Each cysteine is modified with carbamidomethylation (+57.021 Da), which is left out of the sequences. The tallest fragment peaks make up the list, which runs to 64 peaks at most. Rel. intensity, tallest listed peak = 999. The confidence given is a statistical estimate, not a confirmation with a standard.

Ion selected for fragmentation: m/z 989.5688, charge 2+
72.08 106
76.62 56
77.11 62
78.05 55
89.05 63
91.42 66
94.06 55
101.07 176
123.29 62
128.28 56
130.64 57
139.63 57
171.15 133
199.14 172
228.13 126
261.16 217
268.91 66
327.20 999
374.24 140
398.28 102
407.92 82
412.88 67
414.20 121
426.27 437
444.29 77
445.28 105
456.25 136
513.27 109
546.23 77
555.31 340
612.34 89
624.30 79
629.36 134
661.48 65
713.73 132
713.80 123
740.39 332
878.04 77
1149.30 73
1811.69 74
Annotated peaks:
Imm-V: 72.08
Imm-Q: 101.07
a2: 171.15
b2: 199.14
int VQ: 228.13
y2: 261.16
b3: 327.20
y3: 374.24
a4: 398.28
int QVEG: 414.20
b4: 426.27
y4: 445.28
int VQVE: 456.25
b5: 555.31
b6: 612.34
b7: 740.39
Interpretation: VVQVEGQPIILTGAQAINK
Assignment confidence: 99%
PTMs: none; Share of listed intensity explained: 67%; Bonds covered: 9 of 18; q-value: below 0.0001; Source protein: Acetyl-CoA carboxylase/biotin carboxylase (CNAG_05759, J9VTZ1); Organism: Cryptococcus neoformans; Precursor neutral mass: 1977.123 Da; Order not shown by the fragments: P8-Q15, N18-K19

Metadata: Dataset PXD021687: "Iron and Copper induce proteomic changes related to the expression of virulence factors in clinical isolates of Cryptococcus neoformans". Sample origin: Cryptococcus neoformans VNI. Sample conditions: strain: clinical isolate 2807 (VNI); material: cytoplasmic protein extract of yeast cells; medium: minimal medium. For digestion, trypsin was used. Spectra from Q Exactive HF.